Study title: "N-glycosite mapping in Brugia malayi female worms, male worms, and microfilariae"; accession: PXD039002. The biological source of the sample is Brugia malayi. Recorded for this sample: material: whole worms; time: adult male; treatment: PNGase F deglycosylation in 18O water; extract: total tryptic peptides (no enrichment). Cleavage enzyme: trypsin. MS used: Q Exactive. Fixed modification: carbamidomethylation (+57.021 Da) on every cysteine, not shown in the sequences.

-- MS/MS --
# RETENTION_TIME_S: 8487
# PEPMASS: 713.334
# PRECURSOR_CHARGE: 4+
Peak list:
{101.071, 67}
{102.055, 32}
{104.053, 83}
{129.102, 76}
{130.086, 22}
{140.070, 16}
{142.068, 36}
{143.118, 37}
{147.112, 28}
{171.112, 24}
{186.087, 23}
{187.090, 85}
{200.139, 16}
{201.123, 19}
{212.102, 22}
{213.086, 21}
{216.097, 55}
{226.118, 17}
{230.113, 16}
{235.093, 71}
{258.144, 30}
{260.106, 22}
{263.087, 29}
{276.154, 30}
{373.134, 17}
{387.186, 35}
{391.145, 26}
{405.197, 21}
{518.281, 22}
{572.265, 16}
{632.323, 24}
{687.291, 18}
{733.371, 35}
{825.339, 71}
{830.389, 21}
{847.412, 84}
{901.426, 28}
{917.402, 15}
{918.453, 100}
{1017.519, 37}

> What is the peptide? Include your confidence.
MMQTENDLDKAQEDLAVANTNLEEK
Match confidence: confident

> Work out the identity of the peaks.
mz,ion
918.45,y8
847.41,y7
104.05,immonium M
129.10,y1-H2O
825.34,b14++
235.09,a2
101.07,immonium Q
216.10,NT internal
1017.52,y9
143.12,AV-CO internal
387.19,y3-H2O
733.37,y6
102.06,immonium E
276.15,y2
258.14,y2-H2O
263.09,b2
901.43,y8-NH3
147.11,y1
391.15,b3
632.32,y5
171.11,AV internal
186.09,AN internal
260.11,MQ internal
212.10,QT-H2O internal
518.28,y4
130.09,y1-NH3
405.20,y3
830.39,y7-NH3
373.13,b3-H2O
230.11,QT internal
200.14,KA internal
917.40,b16++

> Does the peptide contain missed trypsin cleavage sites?
1 (after K10).

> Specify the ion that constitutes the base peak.
m/z 918.453 is y8: the last 8 residues (ANTNLEEK), charge 1+.

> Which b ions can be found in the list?
b2, b3, b14 and b16.

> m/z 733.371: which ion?
What appears at m/z 733.371 is y6, namely the last 6 residues (TNLEEK), charge 1+.